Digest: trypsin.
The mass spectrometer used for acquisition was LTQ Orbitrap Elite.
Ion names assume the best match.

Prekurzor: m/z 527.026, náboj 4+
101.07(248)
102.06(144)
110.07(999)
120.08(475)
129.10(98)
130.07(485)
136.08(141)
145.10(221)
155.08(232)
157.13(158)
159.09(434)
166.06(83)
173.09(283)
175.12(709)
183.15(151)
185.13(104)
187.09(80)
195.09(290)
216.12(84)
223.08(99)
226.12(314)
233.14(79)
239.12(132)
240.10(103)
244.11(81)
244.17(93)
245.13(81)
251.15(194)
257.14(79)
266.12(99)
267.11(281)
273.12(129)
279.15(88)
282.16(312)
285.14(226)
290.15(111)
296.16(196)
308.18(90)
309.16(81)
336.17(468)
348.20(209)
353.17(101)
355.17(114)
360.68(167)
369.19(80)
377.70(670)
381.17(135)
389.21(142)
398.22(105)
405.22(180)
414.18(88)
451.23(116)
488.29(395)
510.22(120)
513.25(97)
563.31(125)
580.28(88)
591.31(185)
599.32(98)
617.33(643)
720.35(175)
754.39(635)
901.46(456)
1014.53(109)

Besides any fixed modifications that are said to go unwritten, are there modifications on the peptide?
Negative.

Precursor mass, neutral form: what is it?
First m/z − 1.00728, then × 4: 2104.075 Da.

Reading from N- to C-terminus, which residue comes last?
Residue: arginine (R).

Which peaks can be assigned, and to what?
175.12: y1 +R
290.15: y2 +D
389.21: y3 +V
488.29: y4 +V
617.33: y5 +E
309.16: y5^2
754.39: y6 +H
377.70: y6^2
901.46: y7 +F
451.23: y7^2
1014.53: y8 +L
348.20: b3 +PLH
405.22: b4 +G
591.31: b5 +W
296.16: b5^2
720.35: b6 +E
360.68: b6^2
273.12: y2-NH3
599.32: y5-H2O
183.15: a2
563.31: a5
145.10: internal-AT-CO
155.08: internal-AT-H2O
157.13: internal-AL-CO
173.09: internal-AT
185.13: internal-AL
195.09: internal-HG
216.12: internal-GW-CO
239.12: internal-HE-CO
244.11: internal-GW
251.15: internal-LH
257.14: internal-FH-CO
267.11: internal-HE
285.14: internal-FH
308.18: internal-LHG
381.17: internal-HGW
398.22: internal-LFH
414.18: internal-FHE
510.22: internal-HGWE
513.25: internal-FHEV
101.07: Imm-Q
102.06: Imm-E
110.07: Imm-H
120.08: Imm-F
159.09: Imm-W

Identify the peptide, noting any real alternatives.
PLHGWEQATALFHEVVDR (0.99)

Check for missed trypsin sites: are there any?
No missed sites.

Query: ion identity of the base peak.
m/z: 110.07 | Ion: Imm-H | Description: the immonium ion of histidine